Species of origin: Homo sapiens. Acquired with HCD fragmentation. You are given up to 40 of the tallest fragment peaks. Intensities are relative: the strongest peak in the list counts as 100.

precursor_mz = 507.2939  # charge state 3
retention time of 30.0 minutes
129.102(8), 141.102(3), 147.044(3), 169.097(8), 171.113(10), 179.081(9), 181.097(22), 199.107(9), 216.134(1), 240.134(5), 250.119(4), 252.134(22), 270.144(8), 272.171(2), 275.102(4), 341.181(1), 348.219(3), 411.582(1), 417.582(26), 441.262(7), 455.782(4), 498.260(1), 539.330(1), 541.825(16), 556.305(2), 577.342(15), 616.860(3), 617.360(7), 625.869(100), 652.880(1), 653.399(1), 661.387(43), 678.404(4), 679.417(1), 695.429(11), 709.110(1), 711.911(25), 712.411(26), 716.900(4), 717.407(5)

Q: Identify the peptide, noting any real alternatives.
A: PTAPAATSKPGLRPR, near certain

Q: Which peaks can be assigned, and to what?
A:
625.869 → y(12)++
661.387 → y(13)++
712.411 → y(14)++ iso1
417.582 → y(12)+++
711.911 → y(14)++
252.134 → b(3)-H2O
181.097 → b(2)-H2O
541.825 → y(10)++
577.342 → y(11)++
695.429 → y(6)
171.113 → a(2)
199.107 → b(2)
270.144 → b(3)
169.097 → int AP
617.360 → y(12)-NH3++
441.262 → y(13)+++
240.134 → int APA
678.404 → y(6)-NH3
455.782 → y(8)++
141.102 → int AP-CO
616.860 → y(12)-H2O++
348.219 → y(6)++
272.171 → y(2)
556.305 → int PAATSK
216.134 → int SK
652.880 → y(13)-NH3++
341.181 → int TAPA